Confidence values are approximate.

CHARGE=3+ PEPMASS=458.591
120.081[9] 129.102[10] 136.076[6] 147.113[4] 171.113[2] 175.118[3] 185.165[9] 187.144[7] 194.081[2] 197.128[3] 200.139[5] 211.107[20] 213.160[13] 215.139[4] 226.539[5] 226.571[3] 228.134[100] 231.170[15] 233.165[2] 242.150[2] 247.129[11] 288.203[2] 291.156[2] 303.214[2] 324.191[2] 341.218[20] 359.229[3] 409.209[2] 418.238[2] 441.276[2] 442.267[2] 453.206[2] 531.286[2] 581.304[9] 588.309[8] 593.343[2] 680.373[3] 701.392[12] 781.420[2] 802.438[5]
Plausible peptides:
#1 KFLGFTVYDRK - 90%
PTMs: none
Chemical formula: C66H100N16O16
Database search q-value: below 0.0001
Protein's organism: Fervidobacterium pennivorans
Measured neutral mass: 1372.751 Da
Ion assignments: y1-H2O = 129.102, y4 = 581.304, Imm-F = 120.081, Imm-Y = 136.076, y1 = 147.113, y5 = 680.373, y2 = 303.214, b5 = 593.343, y3 = 418.238, y6 = 781.420, y4^2+ = 291.156

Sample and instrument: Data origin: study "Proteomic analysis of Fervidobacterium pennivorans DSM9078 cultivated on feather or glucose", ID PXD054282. This sample is of Fervidobacterium pennivorans DSM 9078 origin. Proteins were cut into peptides with trypsin. Spectra from Orbitrap Exploris 480.